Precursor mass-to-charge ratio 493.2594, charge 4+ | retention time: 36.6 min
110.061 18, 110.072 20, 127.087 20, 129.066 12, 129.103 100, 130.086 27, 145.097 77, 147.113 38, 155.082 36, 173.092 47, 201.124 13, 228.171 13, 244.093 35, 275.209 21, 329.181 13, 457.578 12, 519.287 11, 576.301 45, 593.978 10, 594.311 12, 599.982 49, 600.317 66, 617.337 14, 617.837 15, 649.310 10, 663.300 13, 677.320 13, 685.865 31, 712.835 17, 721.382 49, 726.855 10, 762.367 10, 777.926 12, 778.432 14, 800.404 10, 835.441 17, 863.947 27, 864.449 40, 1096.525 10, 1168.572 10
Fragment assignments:
147.113,y1
275.209,y2
617.337,y9++
685.865,y10++
457.578,y10+++
721.382,y11++
777.926,y12++
835.441,y13++
863.947,y14++
576.301,y14+++
599.982,y15+++
173.092,b2
129.103,y1-H2O
130.086,y1-NH3
155.082,b2-H2O
145.097,a2
129.066,int. AG
228.171,int. VK
244.093,int. AGD
110.072,immonium H
600.317,y15+++ isotope
617.837,y9++ isotope
778.432,y12++ isotope
864.449,y14++ isotope
ID: ATAGDIAHYYRDYVVKK
Certainty: 99%
Modifications: none
Molecular formula: C90H136N24O26
Monoisotopic mass: 1969.0058 Da
Protein match: Oxidative stress-induced growth inhibitor 1 (OSGIN1, Q9UJX0)
Taxon: Homo sapiens

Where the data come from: The origin of the sample is Homo sapiens. enzyme=trypsin. Peptide fragmentation: HCD.